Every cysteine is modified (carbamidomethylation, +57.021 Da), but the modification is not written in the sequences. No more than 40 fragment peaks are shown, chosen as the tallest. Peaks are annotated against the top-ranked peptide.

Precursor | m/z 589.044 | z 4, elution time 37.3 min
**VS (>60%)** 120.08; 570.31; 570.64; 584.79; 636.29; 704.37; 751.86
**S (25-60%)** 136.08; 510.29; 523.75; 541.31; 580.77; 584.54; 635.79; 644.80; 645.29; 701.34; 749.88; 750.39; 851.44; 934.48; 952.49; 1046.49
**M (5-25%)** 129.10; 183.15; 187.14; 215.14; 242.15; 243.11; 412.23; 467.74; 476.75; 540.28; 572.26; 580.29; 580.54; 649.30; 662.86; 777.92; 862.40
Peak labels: 649.30 -> y5, 862.40 -> y7 +NV, 1046.49 -> y9 +PS, 523.75 -> y9^2+, 580.77 -> y10^2+ +N, 644.80 -> y11^2+ +Q, 701.34 -> y12^2+ +I, 751.86 -> y13^2+ +T, 541.31 -> b5, 704.37 -> b6 +Y, 851.44 -> b7 +F, 952.49 -> b8 +T, 476.75 -> b8^2+, 129.10 -> y1-H2O, 572.26 -> y10-NH3^2+, 635.79 -> y11-H2O^2+, 636.29 -> y11-NH3^2+, 934.48 -> b8-H2O, 467.74 -> b8-H2O^2+, 584.54 -> prec-H2O^4+, 584.79 -> prec-NH3^4+, 187.14 -> TI-CO internal, 215.14 -> TI internal, 242.15 -> IQ internal, 243.11 -> QN internal, 120.08 -> imm F, 136.08 -> imm Y
Ranked matches: {"GRIVDYFTIQNPSNVDHYSK": "90%"}
Modified residues: none
Chemical formula: C105H157N29O33
Theoretical neutral mass: 2352.1499 Da
Intensity explained: 70%
Cleavages seen: 9 of 19
Measured neutral mass: 2352.147 Da

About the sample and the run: Sample details: run type: standard. Tandem mass spectra were obtained by HCD. No biological sample was used; the peptides were synthesised.